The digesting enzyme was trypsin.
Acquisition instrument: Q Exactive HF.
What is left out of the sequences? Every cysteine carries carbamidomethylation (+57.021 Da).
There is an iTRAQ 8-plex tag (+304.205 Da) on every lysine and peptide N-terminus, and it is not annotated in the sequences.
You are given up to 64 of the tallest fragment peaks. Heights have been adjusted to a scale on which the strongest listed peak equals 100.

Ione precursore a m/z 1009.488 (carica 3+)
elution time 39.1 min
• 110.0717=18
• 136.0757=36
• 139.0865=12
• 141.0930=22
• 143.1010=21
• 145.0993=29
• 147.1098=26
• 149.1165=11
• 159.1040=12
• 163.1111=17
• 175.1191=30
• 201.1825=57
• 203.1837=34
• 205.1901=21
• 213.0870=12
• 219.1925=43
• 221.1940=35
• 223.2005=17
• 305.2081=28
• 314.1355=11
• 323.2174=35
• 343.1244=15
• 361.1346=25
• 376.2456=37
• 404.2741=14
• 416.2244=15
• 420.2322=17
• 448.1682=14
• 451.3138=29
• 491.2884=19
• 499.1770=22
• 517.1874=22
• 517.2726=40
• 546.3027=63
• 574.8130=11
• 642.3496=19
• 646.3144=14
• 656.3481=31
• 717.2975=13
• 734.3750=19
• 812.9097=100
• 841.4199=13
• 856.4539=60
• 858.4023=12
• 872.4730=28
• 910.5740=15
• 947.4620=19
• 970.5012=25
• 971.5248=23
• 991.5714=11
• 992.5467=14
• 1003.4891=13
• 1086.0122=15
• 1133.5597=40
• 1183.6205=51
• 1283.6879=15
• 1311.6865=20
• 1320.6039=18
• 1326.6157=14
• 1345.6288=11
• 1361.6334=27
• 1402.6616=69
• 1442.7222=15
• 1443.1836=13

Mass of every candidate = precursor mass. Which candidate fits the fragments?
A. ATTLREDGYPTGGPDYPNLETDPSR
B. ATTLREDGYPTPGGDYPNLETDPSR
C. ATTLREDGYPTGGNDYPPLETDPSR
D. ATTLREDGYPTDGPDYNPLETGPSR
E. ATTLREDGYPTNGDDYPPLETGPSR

D. The b and y ions that match come to 7 for A, 7 for B, 7 for C, 19 for D and 12 for E.

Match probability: 0.99
Explained peaks: imm Y = 136.0757; y1 = 175.1191; internal PD = 213.0870; internal PTD = 314.1355; b1 = 376.2456; y4 = 416.2244; y5 = 517.2726; b7++ = 546.3027; b8++ = 574.8130; y6 = 646.3144; b9++ = 656.3481; b12++ = 812.9097; b13++ = 841.4199; y8 = 856.4539; y16++ = 858.4023; b15++ = 947.4620; y9 = 970.5012; parent-H2O+++ = 1003.4891; b17++ = 1086.0122; y10 = 1133.5597; a9 = 1283.6879; b9 = 1311.6865; y12 = 1345.6288; y13 = 1402.6616